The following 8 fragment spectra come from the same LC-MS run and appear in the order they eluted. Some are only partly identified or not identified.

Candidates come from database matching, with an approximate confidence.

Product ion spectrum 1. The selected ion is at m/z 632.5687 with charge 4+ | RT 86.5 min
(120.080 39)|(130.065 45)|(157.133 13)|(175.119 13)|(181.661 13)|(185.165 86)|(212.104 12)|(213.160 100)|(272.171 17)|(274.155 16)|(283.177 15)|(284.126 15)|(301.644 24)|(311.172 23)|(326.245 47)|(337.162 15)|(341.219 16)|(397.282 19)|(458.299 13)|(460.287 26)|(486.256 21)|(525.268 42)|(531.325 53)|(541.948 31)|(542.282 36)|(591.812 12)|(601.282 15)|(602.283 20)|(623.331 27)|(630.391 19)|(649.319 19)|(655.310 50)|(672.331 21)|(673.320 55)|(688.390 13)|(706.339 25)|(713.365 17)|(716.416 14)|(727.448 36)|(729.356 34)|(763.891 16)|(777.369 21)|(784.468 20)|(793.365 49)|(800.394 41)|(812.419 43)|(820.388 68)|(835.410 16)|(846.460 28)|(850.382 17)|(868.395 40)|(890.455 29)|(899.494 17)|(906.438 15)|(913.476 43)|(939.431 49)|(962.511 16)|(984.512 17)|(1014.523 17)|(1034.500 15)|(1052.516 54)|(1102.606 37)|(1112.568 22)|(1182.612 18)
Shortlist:
#1 HHAGQAAFPGGVVDPADDGPVATALR selected as M+1	near certain, 99%
Species: Mycobacterium tuberculosis
Fragment assignments:
(120.080 39) = imm. F|(130.065 45) = ?|(157.133 13) = ?|(175.119 13) = y1|(181.661 13) = ?|(185.165 86) = ?|(212.104 12) = int(PGG)|(213.160 100) = ?|(272.171 17) = ?|(274.155 16) = ?|(283.177 15) = ?|(284.126 15) = int(DPA)|(301.644 24) = b6²⁺|(311.172 23) = int(PGGV)|(326.245 47) = ?|(337.162 15) = b7²⁺|(341.219 16) = ?|(397.282 19) = ?|(458.299 13) = ?|(460.287 26) = y4|(486.256 21) = ?|(525.268 42) = int(PGGVVD)|(531.325 53) = y5|(541.948 31) = ?|(542.282 36) = ?|(591.812 12) = y12²⁺|(601.282 15) = ?|(602.283 20) = b6|(623.331 27) = ?|(630.391 19) = y6|(649.319 19) = y13²⁺|(655.310 50) = b7-H2O|(672.331 21) = ?|(673.320 55) = b7|(688.390 13) = ?|(706.339 25) = ?|(713.365 17) = ?|(716.416 14) = ?|(727.448 36) = y7|(729.356 34) = ?|(763.891 16) = ?|(777.369 21) = ?|(784.468 20) = y8|(793.365 49) = ?|(800.394 41) = ?|(812.419 43) = ?|(820.388 68) = b8|(835.410 16) = ?|(846.460 28) = ?|(850.382 17) = ?|(868.395 40) = ?|(890.455 29) = ?|(899.494 17) = y9|(906.438 15) = ?|(913.476 43) = ?|(939.431 49) = ?|(962.511 16) = ?|(984.512 17) = ?|(1014.523 17) = y10|(1034.500 15) = ?|(1052.516 54) = ?|(1102.606 37) = ?|(1112.568 22) = ?|(1182.612 18) = y12

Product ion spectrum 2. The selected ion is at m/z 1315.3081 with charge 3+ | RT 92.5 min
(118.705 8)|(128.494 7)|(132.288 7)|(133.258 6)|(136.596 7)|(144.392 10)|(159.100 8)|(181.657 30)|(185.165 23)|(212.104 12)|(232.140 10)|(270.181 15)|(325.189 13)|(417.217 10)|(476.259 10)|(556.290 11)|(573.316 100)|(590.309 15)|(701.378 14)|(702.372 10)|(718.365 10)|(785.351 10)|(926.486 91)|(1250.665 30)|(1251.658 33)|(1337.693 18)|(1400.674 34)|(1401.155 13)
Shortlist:
#1 VIGAGYGSNPNLPGQVAHQYTDGSGYSPNLPQGAPPFGR selected as M+3	toss-up, 55%
Fragment assignments:
(118.705 8) = ?|(128.494 7) = ?|(132.288 7) = ?|(133.258 6) = ?|(136.596 7) = ?|(144.392 10) = ?|(159.100 8) = ?|(181.657 30) = ?|(185.165 23) = a2|(212.104 12) = int(NP)|(232.140 10) = y2|(270.181 15) = b3|(325.189 13) = int(PNL)|(417.217 10) = ?|(476.259 10) = y4|(556.290 11) = y5-NH3|(573.316 100) = y5|(590.309 15) = int(PGQVAH)|(701.378 14) = y7|(702.372 10) = ?|(718.365 10) = ?|(785.351 10) = ?|(926.486 91) = y9|(1250.665 30) = y12|(1251.658 33) = ?|(1337.693 18) = y13|(1400.674 34) = ?|(1401.155 13) = ?

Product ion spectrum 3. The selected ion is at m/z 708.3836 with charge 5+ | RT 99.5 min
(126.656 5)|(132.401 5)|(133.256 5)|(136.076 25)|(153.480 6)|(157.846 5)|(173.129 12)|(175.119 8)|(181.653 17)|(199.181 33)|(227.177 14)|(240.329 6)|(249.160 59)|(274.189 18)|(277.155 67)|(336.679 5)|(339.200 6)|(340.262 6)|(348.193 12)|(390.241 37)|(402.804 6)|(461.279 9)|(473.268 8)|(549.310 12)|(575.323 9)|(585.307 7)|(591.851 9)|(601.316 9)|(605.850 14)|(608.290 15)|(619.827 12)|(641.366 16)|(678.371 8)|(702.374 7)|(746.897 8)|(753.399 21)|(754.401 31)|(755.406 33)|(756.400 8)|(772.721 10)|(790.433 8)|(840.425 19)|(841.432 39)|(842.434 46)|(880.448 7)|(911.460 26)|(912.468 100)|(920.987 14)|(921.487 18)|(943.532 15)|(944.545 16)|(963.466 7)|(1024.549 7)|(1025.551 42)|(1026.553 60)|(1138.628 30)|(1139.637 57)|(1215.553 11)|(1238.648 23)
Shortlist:
#1 THLHIEIVPGLAASSAVPTYAGLPLGSSHTVADVR selected as M+1	very likely, 90%
Species: Mycobacterium tuberculosis
Fragment assignments:
(126.656 5) = ?|(132.401 5) = ?|(133.256 5) = ?|(136.076 25) = imm. Y|(153.480 6) = ?|(157.846 5) = ?|(173.129 12) = ?|(175.119 8) = y1|(181.653 17) = ?|(199.181 33) = ?|(227.177 14) = ?|(240.329 6) = ?|(249.160 59) = ?|(274.189 18) = y2|(277.155 67) = ?|(336.679 5) = ?|(339.200 6) = int(PGLA)|(340.262 6) = ?|(348.193 12) = ?|(390.241 37) = ?|(402.804 6) = ?|(461.279 9) = ?|(473.268 8) = ?|(549.310 12) = b10²⁺|(575.323 9) = ?|(585.307 7) = ?|(591.851 9) = ?|(601.316 9) = ?|(605.850 14) = b11²⁺|(608.290 15) = ?|(619.827 12) = y12²⁺|(641.366 16) = b12²⁺|(678.371 8) = ?|(702.374 7) = ?|(746.897 8) = ?|(753.399 21) = ?|(754.401 31) = ?|(755.406 33) = ?|(756.400 8) = ?|(772.721 10) = ?|(790.433 8) = b16-H2O²⁺|(840.425 19) = ?|(841.432 39) = ?|(842.434 46) = ?|(880.448 7) = ?|(911.460 26) = ?|(912.468 100) = y18-NH3²⁺|(920.987 14) = y18²⁺|(921.487 18) = y18²⁺ isotope|(943.532 15) = b8|(944.545 16) = ?|(963.466 7) = ?|(1024.549 7) = ?|(1025.551 42) = ?|(1026.553 60) = b31³⁺|(1138.628 30) = ?|(1139.637 57) = ?|(1215.553 11) = ?|(1238.648 23) = y12

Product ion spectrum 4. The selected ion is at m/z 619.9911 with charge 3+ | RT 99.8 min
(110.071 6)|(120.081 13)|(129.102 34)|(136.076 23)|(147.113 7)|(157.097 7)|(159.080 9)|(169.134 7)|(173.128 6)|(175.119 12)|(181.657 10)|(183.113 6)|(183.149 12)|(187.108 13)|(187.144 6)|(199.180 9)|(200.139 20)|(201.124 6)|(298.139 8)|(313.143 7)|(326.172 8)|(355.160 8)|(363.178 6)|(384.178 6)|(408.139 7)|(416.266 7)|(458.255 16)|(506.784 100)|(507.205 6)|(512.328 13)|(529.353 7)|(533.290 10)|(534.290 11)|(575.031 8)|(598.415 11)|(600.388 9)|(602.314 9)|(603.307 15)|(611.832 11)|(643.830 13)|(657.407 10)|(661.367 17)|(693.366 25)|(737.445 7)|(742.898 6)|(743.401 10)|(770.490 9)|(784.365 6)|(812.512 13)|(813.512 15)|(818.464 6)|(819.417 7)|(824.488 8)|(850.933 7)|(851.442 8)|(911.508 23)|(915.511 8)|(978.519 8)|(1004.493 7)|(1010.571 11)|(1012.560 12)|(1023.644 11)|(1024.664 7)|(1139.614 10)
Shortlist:
#1 GVDTVVM(ox)EVSSHALALGR selected as M+1	near certain, 99%
Species: Mycobacterium tuberculosis
Fragment assignments:
(110.071 6) = imm. H|(120.081 13) = ?|(129.102 34) = a2|(136.076 23) = ?|(147.113 7) = ?|(157.097 7) = b2|(159.080 9) = ?|(169.134 7) = ?|(173.128 6) = ?|(175.119 12) = y1|(181.657 10) = ?|(183.113 6) = ?|(183.149 12) = ?|(187.108 13) = ?|(187.144 6) = ?|(199.180 9) = ?|(200.139 20) = ?|(201.124 6) = ?|(298.139 8) = ?|(313.143 7) = ?|(326.172 8) = ?|(355.160 8) = b4-H2O|(363.178 6) = ?|(384.178 6) = ?|(408.139 7) = ?|(416.266 7) = y4|(458.255 16) = ?|(506.784 100) = ?|(507.205 6) = ?|(512.328 13) = y5-NH3|(529.353 7) = y5|(533.290 10) = ?|(534.290 11) = ?|(575.031 8) = ?|(598.415 11) = ?|(600.388 9) = y6|(602.314 9) = ?|(603.307 15) = ?|(611.832 11) = y12-CH4SO²⁺|(643.830 13) = y12²⁺|(657.407 10) = ?|(661.367 17) = y13-CH4SO²⁺|(693.366 25) = y13²⁺|(737.445 7) = y7|(742.898 6) = y14²⁺|(743.401 10) = y14²⁺ isotope|(770.490 9) = ?|(784.365 6) = ?|(812.512 13) = ?|(813.512 15) = ?|(818.464 6) = ?|(819.417 7) = ?|(824.488 8) = y8|(850.933 7) = y16²⁺|(851.442 8) = y16²⁺ isotope|(911.508 23) = y9|(915.511 8) = ?|(978.519 8) = ?|(1004.493 7) = ?|(1010.571 11) = y10|(1012.560 12) = ?|(1023.644 11) = ?|(1024.664 7) = ?|(1139.614 10) = y11

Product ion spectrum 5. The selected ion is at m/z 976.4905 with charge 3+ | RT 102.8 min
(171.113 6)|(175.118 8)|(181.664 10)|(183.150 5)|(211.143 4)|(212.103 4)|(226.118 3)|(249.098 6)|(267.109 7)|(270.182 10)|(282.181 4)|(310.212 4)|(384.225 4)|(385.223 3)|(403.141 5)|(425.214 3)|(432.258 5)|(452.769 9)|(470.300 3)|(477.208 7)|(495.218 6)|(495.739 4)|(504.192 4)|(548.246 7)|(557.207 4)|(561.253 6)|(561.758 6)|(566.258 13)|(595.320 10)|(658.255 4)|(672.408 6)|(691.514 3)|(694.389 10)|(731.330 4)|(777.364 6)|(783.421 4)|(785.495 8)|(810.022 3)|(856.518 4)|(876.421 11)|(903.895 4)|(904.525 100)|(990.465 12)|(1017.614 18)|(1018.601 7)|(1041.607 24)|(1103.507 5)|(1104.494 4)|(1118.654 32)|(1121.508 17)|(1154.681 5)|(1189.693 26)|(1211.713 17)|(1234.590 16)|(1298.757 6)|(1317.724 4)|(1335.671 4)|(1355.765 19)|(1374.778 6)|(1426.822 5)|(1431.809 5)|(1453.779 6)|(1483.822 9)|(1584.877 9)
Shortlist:
#1 EHLDAPNVNMITC(cam)GGQATIPIVYAVSR selected as M+1	near certain, 99%
Species: Mycobacterium tuberculosis
Fragment assignments:
(171.113 6) = int(AV)|(175.118 8) = y1|(181.664 10) = ?|(183.150 5) = int(IP-CO)|(211.143 4) = int(IP)|(212.103 4) = int(PN)|(226.118 3) = ?|(249.098 6) = b2-H2O|(267.109 7) = b2|(270.182 10) = ?|(282.181 4) = ?|(310.212 4) = int(PIV)|(384.225 4) = ?|(385.223 3) = ?|(403.141 5) = int(C(cam)GGQ)|(425.214 3) = int(PNVN)|(432.258 5) = y4|(452.769 9) = y8²⁺|(470.300 3) = ?|(477.208 7) = b4-H2O|(495.218 6) = b4|(495.739 4) = b9²⁺|(504.192 4) = ?|(548.246 7) = b5-H2O|(557.207 4) = ?|(561.253 6) = b10²⁺|(561.758 6) = b10²⁺ isotope|(566.258 13) = b5|(595.320 10) = y5|(658.255 4) = ?|(672.408 6) = ?|(691.514 3) = ?|(694.389 10) = y6|(731.330 4) = ?|(777.364 6) = b7|(783.421 4) = ?|(785.495 8) = ?|(810.022 3) = ?|(856.518 4) = ?|(876.421 11) = b8|(903.895 4) = ?|(904.525 100) = y8|(990.465 12) = b9|(1017.614 18) = y9|(1018.601 7) = ?|(1041.607 24) = ?|(1103.507 5) = b10-H2O|(1104.494 4) = ?|(1118.654 32) = y10|(1121.508 17) = b10|(1154.681 5) = ?|(1189.693 26) = y11|(1211.713 17) = ?|(1234.590 16) = b11|(1298.757 6) = ?|(1317.724 4) = ?|(1335.671 4) = ?|(1355.765 19) = ?|(1374.778 6) = y13|(1426.822 5) = ?|(1431.809 5) = y14|(1453.779 6) = ?|(1483.822 9) = ?|(1584.877 9) = ?

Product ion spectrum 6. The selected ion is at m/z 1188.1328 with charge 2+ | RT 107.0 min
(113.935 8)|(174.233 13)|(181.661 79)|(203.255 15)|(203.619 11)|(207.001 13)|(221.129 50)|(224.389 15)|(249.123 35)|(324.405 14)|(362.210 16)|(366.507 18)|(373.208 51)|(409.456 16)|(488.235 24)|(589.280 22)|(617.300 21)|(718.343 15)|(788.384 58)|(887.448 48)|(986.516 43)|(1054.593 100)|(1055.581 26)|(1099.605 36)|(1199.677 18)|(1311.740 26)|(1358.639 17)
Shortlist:
#1 TFITNGINSDLVIVVAQTDPEK selected as M+1	very likely, 90%
Species: Mycobacterium tuberculosis
Fragment assignments:
(113.935 8) = ?|(174.233 13) = ?|(181.661 79) = ?|(203.255 15) = ?|(203.619 11) = ?|(207.001 13) = ?|(221.129 50) = a2|(224.389 15) = ?|(249.123 35) = b2|(324.405 14) = ?|(362.210 16) = b3|(366.507 18) = ?|(373.208 51) = y3|(409.456 16) = ?|(488.235 24) = y4|(589.280 22) = y5|(617.300 21) = b6-NH3|(718.343 15) = ?|(788.384 58) = y7|(887.448 48) = y8|(986.516 43) = y9|(1054.593 100) = ?|(1055.581 26) = ?|(1099.605 36) = y10|(1199.677 18) = ?|(1311.740 26) = y12|(1358.639 17) = ?

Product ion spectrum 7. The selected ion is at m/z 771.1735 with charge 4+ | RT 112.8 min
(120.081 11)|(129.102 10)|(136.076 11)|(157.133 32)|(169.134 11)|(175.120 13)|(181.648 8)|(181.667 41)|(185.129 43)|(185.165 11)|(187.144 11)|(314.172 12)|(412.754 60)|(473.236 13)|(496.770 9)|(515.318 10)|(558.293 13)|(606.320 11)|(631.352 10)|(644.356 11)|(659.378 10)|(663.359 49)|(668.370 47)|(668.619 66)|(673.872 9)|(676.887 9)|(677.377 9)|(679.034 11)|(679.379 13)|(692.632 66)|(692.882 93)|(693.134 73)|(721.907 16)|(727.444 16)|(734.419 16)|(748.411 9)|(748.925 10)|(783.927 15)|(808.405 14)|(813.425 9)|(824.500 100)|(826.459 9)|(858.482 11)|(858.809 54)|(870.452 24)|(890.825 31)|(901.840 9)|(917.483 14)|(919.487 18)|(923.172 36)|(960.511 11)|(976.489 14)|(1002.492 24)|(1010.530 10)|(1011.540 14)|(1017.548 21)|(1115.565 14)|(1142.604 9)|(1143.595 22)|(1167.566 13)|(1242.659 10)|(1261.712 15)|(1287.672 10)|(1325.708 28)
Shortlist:
#1 LAEPPPGSGLKPVVGDAGLPILGHMIEM(ox)LR selected as M+1	likely, 70%
#2 LAEPPPGSGLKPVVGDAGLPILGHM(ox)IEMLR selected as M+1	long shot, 25%
Species: Mycobacterium tuberculosis
Fragment assignments, assuming the first:
(120.081 11) = ?|(129.102 10) = ?|(136.076 11) = ?|(157.133 32) = a2|(169.134 11) = ?|(175.120 13) = y1|(181.648 8) = ?|(181.667 41) = ?|(185.129 43) = b2|(185.165 11) = ?|(187.144 11) = ?|(314.172 12) = b3|(412.754 60) = ?|(473.236 13) = y7²⁺|(496.770 9) = ?|(515.318 10) = ?|(558.293 13) = y9²⁺|(606.320 11) = y10-NH3²⁺|(631.352 10) = ?|(644.356 11) = ?|(659.378 10) = ?|(663.359 49) = y11²⁺|(668.370 47) = ?|(668.619 66) = ?|(673.872 9) = ?|(676.887 9) = ?|(677.377 9) = ?|(679.034 11) = ?|(679.379 13) = ?|(692.632 66) = y27⁴⁺|(692.882 93) = y27⁴⁺ isotope|(693.134 73) = y27⁴⁺ 2nd isotope|(721.907 16) = ?|(727.444 16) = ?|(734.419 16) = ?|(748.411 9) = y13²⁺|(748.925 10) = ?|(783.927 15) = y14²⁺|(808.405 14) = y6|(813.425 9) = b18-NH3²⁺|(824.500 100) = ?|(826.459 9) = ?|(858.482 11) = y25³⁺|(858.809 54) = y25³⁺ isotope|(870.452 24) = ?|(890.825 31) = y26³⁺|(901.840 9) = ?|(917.483 14) = ?|(919.487 18) = b10|(923.172 36) = y27³⁺|(960.511 11) = y18-NH3²⁺|(976.489 14) = ?|(1002.492 24) = y8|(1010.530 10) = ?|(1011.540 14) = ?|(1017.548 21) = y19²⁺|(1115.565 14) = y9|(1142.604 9) = ?|(1143.595 22) = ?|(1167.566 13) = ?|(1242.659 10) = ?|(1261.712 15) = y11-CH4SO|(1287.672 10) = ?|(1325.708 28) = y11

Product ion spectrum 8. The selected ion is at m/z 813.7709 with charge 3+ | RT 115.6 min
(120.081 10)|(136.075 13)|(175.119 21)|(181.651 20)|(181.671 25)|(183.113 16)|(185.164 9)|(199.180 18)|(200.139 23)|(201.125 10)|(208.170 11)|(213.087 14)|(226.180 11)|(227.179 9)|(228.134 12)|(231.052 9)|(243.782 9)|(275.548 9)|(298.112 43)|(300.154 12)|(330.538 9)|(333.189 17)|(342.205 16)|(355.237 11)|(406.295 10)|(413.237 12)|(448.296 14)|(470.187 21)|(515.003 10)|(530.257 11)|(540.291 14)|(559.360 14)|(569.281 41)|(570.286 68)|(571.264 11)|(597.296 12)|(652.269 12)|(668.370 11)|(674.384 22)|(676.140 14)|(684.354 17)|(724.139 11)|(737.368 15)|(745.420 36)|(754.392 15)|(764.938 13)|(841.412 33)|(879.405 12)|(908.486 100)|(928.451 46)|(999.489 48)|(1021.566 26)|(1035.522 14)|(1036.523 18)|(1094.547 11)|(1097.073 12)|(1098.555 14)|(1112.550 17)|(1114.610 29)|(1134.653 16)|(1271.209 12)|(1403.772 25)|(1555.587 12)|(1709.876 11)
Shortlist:
#1 NLPDEQPGLAPTALIYADLLASR selected as M+1	very likely, 90%
Species: Mycobacterium tuberculosis
Fragment assignments:
(120.081 10) = ?|(136.075 13) = imm. Y|(175.119 21) = y1|(181.651 20) = ?|(181.671 25) = ?|(183.113 16) = ?|(185.164 9) = ?|(199.180 18) = ?|(200.139 23) = a2|(201.125 10) = ?|(208.170 11) = ?|(213.087 14) = ?|(226.180 11) = ?|(227.179 9) = ?|(228.134 12) = b2|(231.052 9) = ?|(243.782 9) = ?|(275.548 9) = ?|(298.112 43) = ?|(300.154 12) = int(ADL)|(330.538 9) = ?|(333.189 17) = y3|(342.205 16) = int(DLL)|(355.237 11) = ?|(406.295 10) = ?|(413.237 12) = int(ADLL)|(448.296 14) = ?|(470.187 21) = int(PDEQ)|(515.003 10) = ?|(530.257 11) = ?|(540.291 14) = ?|(559.360 14) = y5|(569.281 41) = ?|(570.286 68) = ?|(571.264 11) = ?|(597.296 12) = ?|(652.269 12) = ?|(668.370 11) = ?|(674.384 22) = y6|(676.140 14) = ?|(684.354 17) = ?|(724.139 11) = ?|(737.368 15) = ?|(745.420 36) = y7|(754.392 15) = ?|(764.938 13) = ?|(841.412 33) = ?|(879.405 12) = ?|(908.486 100) = y8|(928.451 46) = ?|(999.489 48) = ?|(1021.566 26) = y9|(1035.522 14) = b10|(1036.523 18) = b10 isotope|(1094.547 11) = ?|(1097.073 12) = y21-H2O²⁺|(1098.555 14) = ?|(1112.550 17) = ?|(1114.610 29) = ?|(1134.653 16) = y10|(1271.209 12) = ?|(1403.772 25) = ?|(1555.587 12) = ?|(1709.876 11) = ?

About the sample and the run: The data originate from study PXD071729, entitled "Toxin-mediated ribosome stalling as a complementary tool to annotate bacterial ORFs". This sample is of Mycobacterium tuberculosis H37Rv origin. Peptides were produced with trypsin as the protease. The instrument used was Orbitrap Eclipse.